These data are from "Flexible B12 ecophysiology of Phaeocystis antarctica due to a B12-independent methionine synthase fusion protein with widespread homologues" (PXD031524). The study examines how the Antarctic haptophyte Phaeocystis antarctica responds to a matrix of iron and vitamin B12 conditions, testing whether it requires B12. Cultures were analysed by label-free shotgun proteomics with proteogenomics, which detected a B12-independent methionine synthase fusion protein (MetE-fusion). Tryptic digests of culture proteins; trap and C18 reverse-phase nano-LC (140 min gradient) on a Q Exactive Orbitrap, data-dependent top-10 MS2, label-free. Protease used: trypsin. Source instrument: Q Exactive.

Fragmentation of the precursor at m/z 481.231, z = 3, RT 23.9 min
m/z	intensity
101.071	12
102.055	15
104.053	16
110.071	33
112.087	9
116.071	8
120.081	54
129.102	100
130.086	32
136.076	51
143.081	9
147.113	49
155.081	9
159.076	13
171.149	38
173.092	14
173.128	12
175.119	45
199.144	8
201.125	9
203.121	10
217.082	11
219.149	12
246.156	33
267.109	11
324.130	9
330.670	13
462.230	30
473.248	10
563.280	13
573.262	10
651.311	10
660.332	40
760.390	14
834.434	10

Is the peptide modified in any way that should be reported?
No, none to report.

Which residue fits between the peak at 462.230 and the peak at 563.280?
Measured gap 101.050 versus residue mass 101.048: a match to threonine (T).

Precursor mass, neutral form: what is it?
1440.671 Da. Working: subtract the proton mass 1.00728 from the m/z, then multiply by 3.

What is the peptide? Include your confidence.
VVEHEGMPTSEAR
Estimated probability: 99%

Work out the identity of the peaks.
102.055 (Imm-E), 104.053 (Imm-M), 110.071 (Imm-H), 112.087 (Imm-R-NH3), 171.149 (a2), 175.119 (y1), 199.144 (b2), 246.156 (y2), 324.130 (internal-HEG), 330.670 (y6++), 462.230 (y4), 563.280 (y5), 651.311 (b6), 660.332 (y6)

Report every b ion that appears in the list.
b2 and b6.

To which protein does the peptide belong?
RNA helicase (PANT1444_LOCUS19043, A0A7S0I0Q3), residues 10 to 22.

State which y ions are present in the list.
y1, y2, y4, y5 and y6.